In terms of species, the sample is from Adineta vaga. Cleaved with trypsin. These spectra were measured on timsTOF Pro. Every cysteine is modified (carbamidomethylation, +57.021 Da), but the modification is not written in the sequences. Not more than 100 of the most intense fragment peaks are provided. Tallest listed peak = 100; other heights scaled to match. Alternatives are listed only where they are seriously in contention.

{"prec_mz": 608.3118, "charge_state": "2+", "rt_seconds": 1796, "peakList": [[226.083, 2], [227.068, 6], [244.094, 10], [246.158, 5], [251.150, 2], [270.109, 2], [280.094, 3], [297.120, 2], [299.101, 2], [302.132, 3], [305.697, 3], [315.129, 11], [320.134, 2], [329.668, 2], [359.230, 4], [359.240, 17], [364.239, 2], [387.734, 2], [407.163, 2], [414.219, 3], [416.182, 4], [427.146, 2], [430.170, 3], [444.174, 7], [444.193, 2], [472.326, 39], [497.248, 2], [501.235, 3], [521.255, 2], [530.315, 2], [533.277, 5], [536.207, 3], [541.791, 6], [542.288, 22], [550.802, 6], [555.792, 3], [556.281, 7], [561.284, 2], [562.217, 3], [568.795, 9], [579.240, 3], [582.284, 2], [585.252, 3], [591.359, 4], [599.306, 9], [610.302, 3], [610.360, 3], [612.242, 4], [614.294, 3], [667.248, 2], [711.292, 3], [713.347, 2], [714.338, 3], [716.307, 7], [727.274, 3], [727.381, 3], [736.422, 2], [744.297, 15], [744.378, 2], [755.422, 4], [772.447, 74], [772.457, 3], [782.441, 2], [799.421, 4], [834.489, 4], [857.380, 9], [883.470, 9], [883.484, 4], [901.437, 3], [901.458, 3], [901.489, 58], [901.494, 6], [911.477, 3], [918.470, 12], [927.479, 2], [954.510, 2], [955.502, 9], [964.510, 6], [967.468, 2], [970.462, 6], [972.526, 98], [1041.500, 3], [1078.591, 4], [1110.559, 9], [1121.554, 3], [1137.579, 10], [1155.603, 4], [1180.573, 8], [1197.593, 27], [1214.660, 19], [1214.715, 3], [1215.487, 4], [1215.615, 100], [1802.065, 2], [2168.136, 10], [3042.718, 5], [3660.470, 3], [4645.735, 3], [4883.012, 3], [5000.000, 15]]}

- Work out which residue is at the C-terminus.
  R, that is, arginine.

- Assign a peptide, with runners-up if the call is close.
  DQAEYHILAR [0.99]

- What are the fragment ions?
  226.083 [b2-H2O]; 227.068 [b2-NH3]; 244.094 [b2]; 246.158 [y2]; 251.150 [int(HI)]; 297.120 [b3-H2O]; 315.129 [b3]; 359.240 [y3]; 427.146 [b4-NH3]; 430.170 [int(EYH)]; 444.174 [b4]; 472.326 [y4]; 521.255 [b9++]; 541.791 [y9-H2O++]; 542.288 [y9-NH3++]; 550.802 [y9++]; 599.306 [prec-H2O++]; 727.274 [b6-NH3]; 744.297 [b6]; 755.422 [y6-NH3]; 772.447 [y6]; 857.380 [b7]; 883.484 [y7-H2O]; 901.489 [y7]; 954.510 [y8-H2O]; 955.502 [y8-NH3]; 970.462 [b8]; 972.526 [y8]; 1041.500 [b9]; 1215.615 [prec]

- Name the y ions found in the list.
  y2, y3, y4, y6, y7, y8 and y9.